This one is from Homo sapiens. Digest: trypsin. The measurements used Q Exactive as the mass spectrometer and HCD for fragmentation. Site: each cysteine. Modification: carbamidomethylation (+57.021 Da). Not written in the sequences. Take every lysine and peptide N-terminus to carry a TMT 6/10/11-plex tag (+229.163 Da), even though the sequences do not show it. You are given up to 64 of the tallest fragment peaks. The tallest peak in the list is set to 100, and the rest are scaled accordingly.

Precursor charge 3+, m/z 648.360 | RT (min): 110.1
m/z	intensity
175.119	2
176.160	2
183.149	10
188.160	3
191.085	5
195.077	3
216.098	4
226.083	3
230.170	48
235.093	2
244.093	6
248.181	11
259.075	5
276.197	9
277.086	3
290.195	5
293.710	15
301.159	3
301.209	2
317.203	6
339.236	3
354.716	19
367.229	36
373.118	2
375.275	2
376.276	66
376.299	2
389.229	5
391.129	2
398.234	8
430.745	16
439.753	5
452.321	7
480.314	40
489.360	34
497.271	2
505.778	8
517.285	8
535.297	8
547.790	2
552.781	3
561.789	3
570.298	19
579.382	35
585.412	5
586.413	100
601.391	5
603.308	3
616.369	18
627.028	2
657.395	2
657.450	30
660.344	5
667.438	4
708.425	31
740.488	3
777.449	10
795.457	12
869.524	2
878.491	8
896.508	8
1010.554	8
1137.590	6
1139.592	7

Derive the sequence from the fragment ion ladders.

The neutral mass calculated from the precursor m/z 648.360 and charge 3+ is 1942.058 Da.

y ladder as read from the C-terminus, with water plus a proton (19.018) as the base:
y1 376.276: +357.258 = K(+229.16)
y2 489.360: +113.084 = L/I
y3 586.413: +97.053 = P
y4 657.450: +71.037 = A
From the final y ion to the whole peptide (MH+): 1285.62 = unidentified residues

Series: b; read from: N-terminus; start: a proton (1.007):
b1 367.229: +366.222 = H with the terminal +229.16
b2 480.314: +113.085 = L/I
b3 579.382: +99.068 = V
b4 708.425: +129.043 = E
b5 795.457: +87.032 = S
b6 896.508: +101.051 = T
b7 1010.554: +114.046 = N
b8 1139.592: +129.038 = E

Between the cleavages of b 1139.592 and y 657.450, by the precursor mass: 147.03 = M(+15.99)

The matching sequence is HLVESTNEM(ox)APLK, which has a calculated mass of 1942.060 Da. Telling L from I takes more than these masses.

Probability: 99%
Assigned peaks: 586.413 (y3), 376.276 (y1), 230.170 (tag ion), 480.314 (b2), 367.229 (b1), 579.382 (b3), 489.360 (y2), 708.425 (b4), 657.450 (y4), 354.716 (b4++), 570.298 (b8++), 293.710 (y3++), 795.457 (b5), 777.449 (b5-H2O), 505.778 (b7++), 878.491 (b6-H2O), 896.508 (b6), 1010.554 (b7), 398.234 (b5++), 1139.592 (b8), 452.321 (a2), 244.093 (internal NE), 389.229 (b5-H2O++), 259.075 (internal EM(ox)-H2O), 439.753 (b6-H2O++), 290.195 (b3++), 216.098 (internal TN), 277.086 (internal EM(ox)), 740.488 (y5-CH4SO), 226.083 (internal NE-H2O), 561.789 (b8-NH3++), 339.236 (a1), 373.118 (internal NEM(ox)-H2O), 391.129 (internal NEM(ox)), 627.028 (precursor-CH4SO+++), 869.524 (y6-CH4SO)